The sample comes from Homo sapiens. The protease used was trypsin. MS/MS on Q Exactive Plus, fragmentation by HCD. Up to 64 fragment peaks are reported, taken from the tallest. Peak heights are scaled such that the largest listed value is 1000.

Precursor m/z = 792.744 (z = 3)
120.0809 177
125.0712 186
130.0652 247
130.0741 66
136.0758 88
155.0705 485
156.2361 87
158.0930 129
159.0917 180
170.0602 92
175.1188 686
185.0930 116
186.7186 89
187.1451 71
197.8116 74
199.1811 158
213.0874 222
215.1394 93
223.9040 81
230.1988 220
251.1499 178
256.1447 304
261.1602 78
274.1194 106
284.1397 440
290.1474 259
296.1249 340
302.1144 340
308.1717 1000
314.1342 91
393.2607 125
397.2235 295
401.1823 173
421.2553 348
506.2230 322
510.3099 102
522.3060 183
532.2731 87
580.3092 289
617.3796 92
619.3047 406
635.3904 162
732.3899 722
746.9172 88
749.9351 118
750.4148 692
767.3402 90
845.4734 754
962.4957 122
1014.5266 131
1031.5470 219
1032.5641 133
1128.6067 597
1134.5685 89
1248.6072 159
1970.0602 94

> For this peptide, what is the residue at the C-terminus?
Arginine (R)

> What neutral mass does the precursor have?
A neutral mass of 2375.210 Da follows from (m/z − 1.00728) × 3.

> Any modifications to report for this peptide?
Modifications to report: none.

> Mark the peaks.
175.1188 → y1 +R
290.1474 → y2 +D
506.2230 → y4 +SE
619.3047 → y5 +L
732.3899 → y6 +I
845.4734 → y7 +L
1031.5470 → y8 +W
1128.6067 → y9 +P
308.1717 → b3 +AVH
421.2553 → b4 +I
522.3060 → b5 +T
635.3904 → b6 +L
750.4148 → b7 +D
962.4957 → b9 +PD
532.2731 → b10^2 +T
1134.5685 → b11 +A
158.0930 → y1-NH3
401.1823 → y3-H2O
1014.5266 → y8-NH3
617.3796 → b6-H2O
393.2607 → a4
185.0930 → internal-DP-CO
187.1451 → internal-IT-CO
213.0874 → internal-DP
215.1394 → internal-IT
251.1499 → internal-HI
256.1447 → internal-PW-CO
284.1397 → internal-PW
296.1249 → internal-PDT-H2O
314.1342 → internal-PDT
397.2235 → internal-PWL
510.3099 → internal-PWLI
159.0917 → Imm-W

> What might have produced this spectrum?
AVHITLDPDTANPWLILSEDR 99%

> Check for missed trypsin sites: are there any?
None present.

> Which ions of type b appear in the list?
b3, b4, b5, b6, b7, b9, b10 and b11.

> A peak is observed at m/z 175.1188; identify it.
The m/z 175.1188 peak is y1, meaning the last residue (R), charge 1+.